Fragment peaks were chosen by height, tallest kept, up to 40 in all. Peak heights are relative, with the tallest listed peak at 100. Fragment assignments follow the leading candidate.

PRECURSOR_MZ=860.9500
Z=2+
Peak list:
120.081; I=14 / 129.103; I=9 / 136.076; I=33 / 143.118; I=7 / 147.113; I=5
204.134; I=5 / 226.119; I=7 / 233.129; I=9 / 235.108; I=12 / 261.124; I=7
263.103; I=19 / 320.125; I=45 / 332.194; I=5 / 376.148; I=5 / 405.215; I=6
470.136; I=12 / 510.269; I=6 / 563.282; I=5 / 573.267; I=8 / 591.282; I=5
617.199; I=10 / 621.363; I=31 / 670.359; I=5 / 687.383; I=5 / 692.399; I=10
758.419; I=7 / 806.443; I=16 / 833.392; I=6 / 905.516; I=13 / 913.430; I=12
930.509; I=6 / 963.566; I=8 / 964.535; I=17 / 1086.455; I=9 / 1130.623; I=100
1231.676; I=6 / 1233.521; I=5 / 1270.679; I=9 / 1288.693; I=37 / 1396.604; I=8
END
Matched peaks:
y1 +K	147.11
y5	621.36
y6 +A	692.40
y7 +N	806.44
y8 +V	905.52
y10 +PQ	1130.62
y11 +T	1231.68
y12 +G	1288.69
b2 +DF	263.10
b3 +G	320.13
b6 +IGT	591.28
y1-H2O	129.10
y12-H2O	1270.68
b6-H2O	573.27
a2	235.11
a6	563.28
internal-PQ	226.12
internal-PY-CO	233.13
internal-PY	261.12
internal-PQVNA	510.27
imm F	120.08
imm Y	136.08
Best hit: DFGIGTPQVNAPYTLK
Confidence: 0.99
Mods: none
Elemental formula: C79H121N19O24
Calculated monoisotopic mass: 1719.8832 Da
Intensity explained: 75%
Bonds covered: 10 of 15
From protein: 3-hydroxy-5-phosphonooxypentane-2,4-dione thiolase (lsrF, A0A7H8UDP2)
Order taken from the database: D1-F2, P7-Q8, P12-L15

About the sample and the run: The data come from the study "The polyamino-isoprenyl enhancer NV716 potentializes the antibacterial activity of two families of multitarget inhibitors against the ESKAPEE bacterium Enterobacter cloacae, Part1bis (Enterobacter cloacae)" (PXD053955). Material from Enterobacter cloacae was analysed. The sample: strain: ATCC 23355; material: cell lysate; extract: streptavidin enrichment of click-labelled proteins. Proteins were proteolysed with trypsin. The peptides were measured on Q Exactive Plus. Fragment peaks have been charge-reduced to 1+ wherever their charge could be determined.